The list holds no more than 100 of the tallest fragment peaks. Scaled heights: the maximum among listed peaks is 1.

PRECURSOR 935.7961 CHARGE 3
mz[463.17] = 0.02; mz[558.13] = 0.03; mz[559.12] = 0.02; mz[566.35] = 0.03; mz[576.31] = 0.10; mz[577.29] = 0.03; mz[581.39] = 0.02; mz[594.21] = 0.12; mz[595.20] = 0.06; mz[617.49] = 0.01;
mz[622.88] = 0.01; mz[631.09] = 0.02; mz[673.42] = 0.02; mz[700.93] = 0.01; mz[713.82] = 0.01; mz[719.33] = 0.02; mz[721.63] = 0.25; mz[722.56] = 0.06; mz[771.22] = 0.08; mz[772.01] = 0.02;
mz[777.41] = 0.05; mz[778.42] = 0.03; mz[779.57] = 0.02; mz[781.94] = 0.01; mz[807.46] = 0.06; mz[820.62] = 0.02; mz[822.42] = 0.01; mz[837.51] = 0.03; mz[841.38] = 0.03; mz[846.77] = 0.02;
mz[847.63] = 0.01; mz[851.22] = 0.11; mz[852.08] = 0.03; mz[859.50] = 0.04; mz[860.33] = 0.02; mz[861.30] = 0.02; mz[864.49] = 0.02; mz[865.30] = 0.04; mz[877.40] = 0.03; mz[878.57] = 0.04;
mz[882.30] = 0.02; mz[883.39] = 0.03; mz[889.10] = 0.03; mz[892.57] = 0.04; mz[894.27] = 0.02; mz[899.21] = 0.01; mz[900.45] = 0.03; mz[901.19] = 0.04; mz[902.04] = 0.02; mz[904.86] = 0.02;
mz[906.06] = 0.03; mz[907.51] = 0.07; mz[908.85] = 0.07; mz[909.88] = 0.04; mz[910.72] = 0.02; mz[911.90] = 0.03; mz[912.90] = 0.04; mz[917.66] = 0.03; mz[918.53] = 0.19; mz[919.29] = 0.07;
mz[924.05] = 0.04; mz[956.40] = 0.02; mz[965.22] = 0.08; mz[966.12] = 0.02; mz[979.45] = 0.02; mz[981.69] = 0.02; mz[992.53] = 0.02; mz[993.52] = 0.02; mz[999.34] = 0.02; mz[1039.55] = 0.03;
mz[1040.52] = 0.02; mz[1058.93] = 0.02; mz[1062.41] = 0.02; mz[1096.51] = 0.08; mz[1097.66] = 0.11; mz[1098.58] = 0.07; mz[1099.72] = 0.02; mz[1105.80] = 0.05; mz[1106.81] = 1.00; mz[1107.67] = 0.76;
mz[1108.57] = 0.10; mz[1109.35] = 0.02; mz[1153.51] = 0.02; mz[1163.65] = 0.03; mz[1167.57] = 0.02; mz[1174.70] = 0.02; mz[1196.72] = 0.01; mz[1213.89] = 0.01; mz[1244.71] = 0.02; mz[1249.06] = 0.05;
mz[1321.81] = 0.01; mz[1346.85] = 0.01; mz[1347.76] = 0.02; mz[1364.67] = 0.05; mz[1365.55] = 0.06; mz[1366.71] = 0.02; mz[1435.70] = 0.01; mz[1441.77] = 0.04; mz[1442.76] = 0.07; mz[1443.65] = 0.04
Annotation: y7 at 777.41, y8 +D at 892.57, y9 +F at 1039.55, y10 +G at 1096.51, y13 +PTF at 1441.77, y13^2+ at 721.63, y15^2+ +C[Carbamidomethyl]V at 851.22, y16^2+ +I at 907.51, y17^2+ +D at 965.22, y20^2+ +PSV at 1106.81, b5 at 594.21, b8 +PSV at 877.40, b12 at 1364.67, y20-H2O^2+ at 1097.66, b5-H2O at 576.31, b5-H2O iso1 at 577.29, b5 iso1 at 595.20, y9 iso1 at 1040.52
Best match: YDTTIPSVDIC[Carbamidomethyl]VPTFGFDPVTGIYK (99%)
Mods: carbamidomethylation on C11; Chemical formula: C130H193N27O40S; Calculated monoisotopic mass: 2804.3619 Da; Backbone bonds with an ion: 9 of 24; Precursor neutral mass: 2804.366 Da; Order taken from the database: Y1-I5, P6-V8, C11-V12, P13-F15, P19-K25

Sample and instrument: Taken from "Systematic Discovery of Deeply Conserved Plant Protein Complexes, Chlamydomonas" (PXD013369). This sample is of Chlamydomonas reinhardtii origin. Conditions of this sample: run type: fraction series; strain: UTEX 2337 (cell wall-less); material: whole cells; extract: nuclear extract (CelLytic PN kit); method: size exclusion fractionation (BioSep-SEC-s4000), Orbitrap Fusion; fraction: 14. Proteolytic enzyme: trypsin. Fragment tolerance: 0.5 m/z.